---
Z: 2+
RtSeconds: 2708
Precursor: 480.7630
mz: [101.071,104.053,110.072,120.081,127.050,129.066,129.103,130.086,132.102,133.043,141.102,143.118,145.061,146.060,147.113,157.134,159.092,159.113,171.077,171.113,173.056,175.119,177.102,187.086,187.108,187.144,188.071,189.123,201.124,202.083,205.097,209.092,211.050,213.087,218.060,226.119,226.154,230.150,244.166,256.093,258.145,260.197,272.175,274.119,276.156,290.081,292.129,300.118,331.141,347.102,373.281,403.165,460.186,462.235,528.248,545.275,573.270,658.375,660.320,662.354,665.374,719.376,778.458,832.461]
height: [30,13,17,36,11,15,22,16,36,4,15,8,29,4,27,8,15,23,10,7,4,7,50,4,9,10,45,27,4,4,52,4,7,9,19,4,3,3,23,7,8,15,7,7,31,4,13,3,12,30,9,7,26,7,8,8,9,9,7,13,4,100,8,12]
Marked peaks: 147.113: y1 +K, 260.197: y2 +L, 373.281: y3 +L, 662.354: y5 +C(+57.02)E, 719.376: y6 +G, 832.461: y7 +I, 129.066: b2 +GA, 129.103: y1-H2O, 130.086: y1-NH3, 101.071: a2, 331.141: internal IGC(+57.02), 347.102: internal GC(+57.02)E, 403.165: internal C(+57.02)EL, 460.186: internal IGC(+57.02)E, 133.043: Imm-C(cam)
Match: GAIGC(+57.02)ELLK
Match confidence: 99%
Monoisotopic mass: 959.5110 Da | Precursor error: +0.5 ppm | Matched intensity: 34% | Cleavages seen: 6 of 8 | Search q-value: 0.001 | Measured neutral mass: 959.511 Da | Residues whose order the peaks leave open: G1-A2, C5-E6

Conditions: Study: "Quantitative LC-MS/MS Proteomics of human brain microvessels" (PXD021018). Taxon: Homo sapiens. Label-free quantitative proteomics of microvessels isolated from human brain samples to measure drug-metabolizing enzymes, transporters and other proteins for use in physiologically based pharmacokinetic models. The samples are individual donor brains. Sample conditions: material: brain microvessels; extract: tryptic peptides (FASP). The protein sample was treated with trypsin for digestion. How were the spectra acquired? On Q Exactive HF, using HCD.